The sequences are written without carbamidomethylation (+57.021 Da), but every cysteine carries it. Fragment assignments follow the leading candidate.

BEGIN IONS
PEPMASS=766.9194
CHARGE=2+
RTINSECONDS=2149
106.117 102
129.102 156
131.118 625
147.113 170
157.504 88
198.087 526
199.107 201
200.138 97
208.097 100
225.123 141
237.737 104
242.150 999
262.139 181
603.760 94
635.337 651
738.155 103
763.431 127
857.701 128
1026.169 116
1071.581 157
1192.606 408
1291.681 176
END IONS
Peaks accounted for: 129.10 y1-H2O+, 147.11 y1+, 225.12 b2-NH3+, 242.15 b2+, 262.14 y2+, 635.34 y5+, 763.43 y6+, 1192.61 y10+, 1291.68 y11+
ID: IQVSDNLKPYIDK, 99%
Modified residues: none
Chemical formula: C69H113N17O22
Mass error: -0.2 ppm
Intensity explained: 55%
Bond coverage: 6 of 12
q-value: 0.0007
Observed mass: 1531.824 Da
Order not fixed by the main ion series: I1-Q2, S4-L7, P9-I11

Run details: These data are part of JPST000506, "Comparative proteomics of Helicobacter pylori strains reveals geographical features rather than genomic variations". Recorded for this sample: organism: Helicobacter pylori. For digestion, trypsin was used.